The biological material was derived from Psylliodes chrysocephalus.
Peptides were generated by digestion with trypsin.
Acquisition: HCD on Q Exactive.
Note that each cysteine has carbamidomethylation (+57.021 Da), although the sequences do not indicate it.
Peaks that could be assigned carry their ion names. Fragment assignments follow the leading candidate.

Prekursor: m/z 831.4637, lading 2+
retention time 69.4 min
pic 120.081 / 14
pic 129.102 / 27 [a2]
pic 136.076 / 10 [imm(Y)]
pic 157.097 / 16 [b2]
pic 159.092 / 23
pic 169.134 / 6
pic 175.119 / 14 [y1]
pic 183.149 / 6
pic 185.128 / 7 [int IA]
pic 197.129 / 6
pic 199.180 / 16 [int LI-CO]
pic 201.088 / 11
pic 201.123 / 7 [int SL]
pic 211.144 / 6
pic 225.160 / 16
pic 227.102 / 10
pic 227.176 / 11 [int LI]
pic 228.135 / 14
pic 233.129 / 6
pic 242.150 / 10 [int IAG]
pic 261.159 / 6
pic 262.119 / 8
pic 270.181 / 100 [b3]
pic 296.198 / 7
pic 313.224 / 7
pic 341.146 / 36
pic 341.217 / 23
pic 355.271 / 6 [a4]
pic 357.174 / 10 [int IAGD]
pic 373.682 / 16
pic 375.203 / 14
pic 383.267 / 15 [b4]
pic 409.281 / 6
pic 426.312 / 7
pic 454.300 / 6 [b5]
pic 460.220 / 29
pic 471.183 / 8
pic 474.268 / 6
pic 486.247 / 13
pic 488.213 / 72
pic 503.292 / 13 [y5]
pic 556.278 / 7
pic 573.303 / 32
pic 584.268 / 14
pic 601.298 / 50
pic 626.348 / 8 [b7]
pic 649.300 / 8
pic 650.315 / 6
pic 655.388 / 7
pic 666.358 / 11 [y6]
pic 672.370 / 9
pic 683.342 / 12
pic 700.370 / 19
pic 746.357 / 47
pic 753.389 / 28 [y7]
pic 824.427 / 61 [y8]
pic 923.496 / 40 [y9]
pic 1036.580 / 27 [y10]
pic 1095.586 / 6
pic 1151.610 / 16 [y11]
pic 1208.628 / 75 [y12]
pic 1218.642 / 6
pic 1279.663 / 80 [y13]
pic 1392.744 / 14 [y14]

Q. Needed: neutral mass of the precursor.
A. Applying (m/z − 1.00728) × 2 yields 1660.913 Da.

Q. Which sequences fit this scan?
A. GVLIAGDLVASYGSLAR
Confidence: 99%